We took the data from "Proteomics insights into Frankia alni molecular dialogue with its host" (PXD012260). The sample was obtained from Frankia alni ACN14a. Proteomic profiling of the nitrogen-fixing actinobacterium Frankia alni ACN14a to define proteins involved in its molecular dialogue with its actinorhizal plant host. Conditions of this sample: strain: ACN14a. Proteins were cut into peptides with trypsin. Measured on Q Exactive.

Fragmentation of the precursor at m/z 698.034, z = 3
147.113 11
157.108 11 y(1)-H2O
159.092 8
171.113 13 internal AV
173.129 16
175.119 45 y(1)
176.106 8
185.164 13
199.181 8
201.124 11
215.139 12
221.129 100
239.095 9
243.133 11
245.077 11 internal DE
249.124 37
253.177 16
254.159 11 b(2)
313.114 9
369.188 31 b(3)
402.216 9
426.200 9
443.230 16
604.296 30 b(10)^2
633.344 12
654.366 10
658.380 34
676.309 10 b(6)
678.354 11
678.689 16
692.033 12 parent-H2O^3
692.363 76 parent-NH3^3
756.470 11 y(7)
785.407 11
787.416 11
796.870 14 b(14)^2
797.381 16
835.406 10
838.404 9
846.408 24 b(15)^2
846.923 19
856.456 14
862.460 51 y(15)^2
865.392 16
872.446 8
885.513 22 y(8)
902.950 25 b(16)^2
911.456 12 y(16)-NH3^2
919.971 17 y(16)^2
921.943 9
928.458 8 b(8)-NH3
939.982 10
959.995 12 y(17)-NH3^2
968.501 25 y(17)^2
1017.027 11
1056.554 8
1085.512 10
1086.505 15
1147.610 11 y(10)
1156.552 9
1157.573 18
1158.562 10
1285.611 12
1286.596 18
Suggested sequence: RPDGSYIRFDENAAVLIR - 0.99
Modified residues: none; Molecular formula: C92H146N28O28; Calculated monoisotopic mass: 2091.0861 Da; Matched intensity: 43%; Organism: Frankia alni; Neutral mass: 2091.080 Da; Order not fixed by the main ion series: G4-Y6, I7-R8, F9-D10, N12-A14